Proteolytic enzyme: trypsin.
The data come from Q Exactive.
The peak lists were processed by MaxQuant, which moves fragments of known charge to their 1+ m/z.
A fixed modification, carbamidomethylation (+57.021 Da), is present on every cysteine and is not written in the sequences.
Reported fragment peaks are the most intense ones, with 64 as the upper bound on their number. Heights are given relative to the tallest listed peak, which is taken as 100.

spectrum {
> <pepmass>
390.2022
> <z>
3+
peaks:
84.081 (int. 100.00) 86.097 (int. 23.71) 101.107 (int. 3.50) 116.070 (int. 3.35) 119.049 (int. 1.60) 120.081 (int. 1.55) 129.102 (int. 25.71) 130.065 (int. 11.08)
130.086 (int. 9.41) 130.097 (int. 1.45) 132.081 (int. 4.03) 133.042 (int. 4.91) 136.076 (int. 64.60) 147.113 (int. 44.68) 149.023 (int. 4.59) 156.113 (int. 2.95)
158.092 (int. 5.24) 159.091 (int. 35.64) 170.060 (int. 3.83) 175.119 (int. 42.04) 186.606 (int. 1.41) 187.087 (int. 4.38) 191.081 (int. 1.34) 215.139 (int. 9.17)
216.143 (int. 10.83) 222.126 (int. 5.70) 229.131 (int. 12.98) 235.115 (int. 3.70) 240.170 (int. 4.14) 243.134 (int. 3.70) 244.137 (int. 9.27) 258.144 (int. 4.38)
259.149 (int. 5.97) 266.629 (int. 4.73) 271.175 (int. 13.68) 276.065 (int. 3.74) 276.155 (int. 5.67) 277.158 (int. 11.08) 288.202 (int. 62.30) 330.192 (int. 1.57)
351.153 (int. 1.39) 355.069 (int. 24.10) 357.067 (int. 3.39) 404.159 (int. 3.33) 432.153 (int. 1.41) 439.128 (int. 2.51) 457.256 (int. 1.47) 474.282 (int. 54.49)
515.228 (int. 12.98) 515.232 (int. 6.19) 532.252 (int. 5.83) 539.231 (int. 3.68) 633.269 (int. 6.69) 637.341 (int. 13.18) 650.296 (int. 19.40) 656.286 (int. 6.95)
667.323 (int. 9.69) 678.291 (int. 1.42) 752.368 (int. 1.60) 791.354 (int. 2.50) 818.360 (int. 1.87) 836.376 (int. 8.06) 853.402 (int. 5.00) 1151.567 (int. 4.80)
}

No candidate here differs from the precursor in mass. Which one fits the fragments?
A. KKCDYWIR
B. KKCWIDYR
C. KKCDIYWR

Candidate A: KKCDYWIR.

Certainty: secure
Fragment assignments:
84.081 immonium K-NH3
136.076 immonium Y
288.202 y_2
474.282 y_3
175.119 y_1
159.091 immonium W
129.102 b_2++
86.097 immonium L/I
271.175 y_2-NH3
637.341 y_4
229.131 y_3-NH3++
515.228 b_4-NH3
532.252 b_4
158.092 y_1-NH3
133.042 immonium C(cam)
266.629 b_4++
240.170 b_2-NH3
276.065 internal-CD
101.107 a_1
404.159 internal-KCD
439.128 internal-CDY
752.368 y_5
457.256 y_3-NH3
678.291 b_5-NH3